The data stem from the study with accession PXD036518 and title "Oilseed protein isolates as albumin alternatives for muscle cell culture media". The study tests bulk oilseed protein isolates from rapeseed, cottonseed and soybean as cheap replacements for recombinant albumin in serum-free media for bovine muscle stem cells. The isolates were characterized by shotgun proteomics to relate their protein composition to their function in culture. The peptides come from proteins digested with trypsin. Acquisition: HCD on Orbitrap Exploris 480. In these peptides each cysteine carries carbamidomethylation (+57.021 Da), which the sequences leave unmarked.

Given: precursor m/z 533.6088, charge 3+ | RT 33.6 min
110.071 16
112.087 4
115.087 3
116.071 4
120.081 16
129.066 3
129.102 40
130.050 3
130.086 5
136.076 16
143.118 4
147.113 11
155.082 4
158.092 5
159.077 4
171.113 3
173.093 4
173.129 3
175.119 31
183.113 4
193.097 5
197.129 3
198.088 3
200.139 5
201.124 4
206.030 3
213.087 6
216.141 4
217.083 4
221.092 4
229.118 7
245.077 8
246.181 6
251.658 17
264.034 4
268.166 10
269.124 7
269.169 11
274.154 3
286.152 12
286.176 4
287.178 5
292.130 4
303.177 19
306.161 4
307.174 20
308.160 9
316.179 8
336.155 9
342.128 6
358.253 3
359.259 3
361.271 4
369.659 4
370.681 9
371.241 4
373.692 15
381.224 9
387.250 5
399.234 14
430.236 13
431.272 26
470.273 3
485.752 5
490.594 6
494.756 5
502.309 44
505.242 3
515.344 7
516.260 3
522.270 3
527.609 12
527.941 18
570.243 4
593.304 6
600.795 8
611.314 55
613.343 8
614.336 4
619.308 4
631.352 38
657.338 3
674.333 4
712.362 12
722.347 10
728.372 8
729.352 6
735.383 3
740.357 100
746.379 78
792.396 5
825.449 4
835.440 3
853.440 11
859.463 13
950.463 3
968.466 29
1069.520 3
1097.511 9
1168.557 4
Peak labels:
ion	m/z
y_1	175.12
y_2	303.18
y_3	431.27
y_3^2+	216.14
y_4	502.31
y_4^2+	251.66
y_5	631.35
y_5^2+	316.18
y_6	746.38
y_6^2+	373.69
y_7	859.46
y_7^2+	430.24
y_8^2+	494.76
y_10^2+	600.80
y_11^2+	657.34
y_12^2+	735.38
y_12^3+	490.59
b_2	286.15
b_3	399.23
b_5	611.31
b_5^2+	306.16
b_6	740.36
b_6^2+	370.68
b_7	853.44
b_8	968.47
b_9	1097.51
b_10	1168.56
y_1-NH3	158.09
y_5-H2O	613.34
y_5-H2O^2+	307.17
y_6-H2O	728.37
y_6-NH3	729.35
y_8-H2O^2+	485.75
b_2-NH3	269.12
b_3-H2O	381.22
b_5-H2O	593.30
b_6-H2O	722.35
b_8-H2O	950.46
a_3	371.24
a_6	712.36
a_7	825.45
a_9	1069.52
prec-H2O^3+	527.61
AK internal	200.14
LD-CO internal	201.12
PD internal	213.09
DE-CO internal	217.08
LD internal	229.12
DE internal	245.08
PDE internal	342.13
PDELD internal	570.24
imm(R-NH3)	112.09
prec-H2O^3+ isotope	527.94
Candidate: ERIPDELDEAKQR (99%)
PTMs: none
Calculated monoisotopic mass: 1597.8060 Da
Intensity explained: 73%
Bonds covered: 11 of 12
Neutral mass: 1597.805 Da